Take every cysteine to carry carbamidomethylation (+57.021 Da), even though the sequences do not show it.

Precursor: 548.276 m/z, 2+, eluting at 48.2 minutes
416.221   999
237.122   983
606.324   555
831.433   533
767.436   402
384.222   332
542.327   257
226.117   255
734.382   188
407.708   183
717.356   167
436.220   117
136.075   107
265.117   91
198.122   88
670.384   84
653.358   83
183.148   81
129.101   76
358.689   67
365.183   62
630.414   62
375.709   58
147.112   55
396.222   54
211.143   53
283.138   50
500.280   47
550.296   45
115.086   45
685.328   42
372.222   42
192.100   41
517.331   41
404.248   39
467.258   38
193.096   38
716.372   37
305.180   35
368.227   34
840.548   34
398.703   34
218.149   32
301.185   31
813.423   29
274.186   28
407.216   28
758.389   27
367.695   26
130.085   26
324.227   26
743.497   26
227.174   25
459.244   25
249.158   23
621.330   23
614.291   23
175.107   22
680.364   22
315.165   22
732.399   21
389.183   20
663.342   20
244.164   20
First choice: TYPQGLAM[+15.9949]AK (confidence 0.99)
Modified residues: oxidation on M8; Theoretical neutral mass: 1094.5430 Da; Matched intensity: 82%; From protein: Ras-related C3 botulinum toxin substrate 1 (Rac1, P63001); Residues: 138-147; Measured neutral mass: 1094.537 Da; Termini: one end was not made by the enzyme
Explained peaks:
129.101  y1-H2O
130.085  y1-NH3
136.075  Imm-Y
147.112  y1
198.122  internal PQ-CO
218.149  y2
226.117  internal PQ
237.122  a2
265.117  b2
283.138  internal PQG
301.185  y3-CH4SO
365.183  y3
367.695  y7^2+
372.222  y4-CH4SO
384.222  y8-CH4SO^2+
389.183  internal GLAM[+15.9949]
396.222  internal PQGL
407.708  y8-NH3^2+
416.221  y8^2+
436.220  y4
467.258  internal PQGLA
542.327  y6-CH4SO
606.324  y6
614.291  internal PQGLAM[+15.9949]
670.384  y7-CH4SO
717.356  y7-NH3
734.382  y7
767.436  y8-CH4SO
831.433  y8

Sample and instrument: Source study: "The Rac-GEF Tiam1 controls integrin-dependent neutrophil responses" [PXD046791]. organism=Mus musculus. Conditions of this sample: material: neutrophils; treatment: fMLP; bait GST-Rac1-G15A; extract: GST-Rac1-G15A pull-down, high-pH reversed-phase fractions. Cleavage enzyme: trypsin. Run on Orbitrap Fusion Lumos, fragmented with HCD.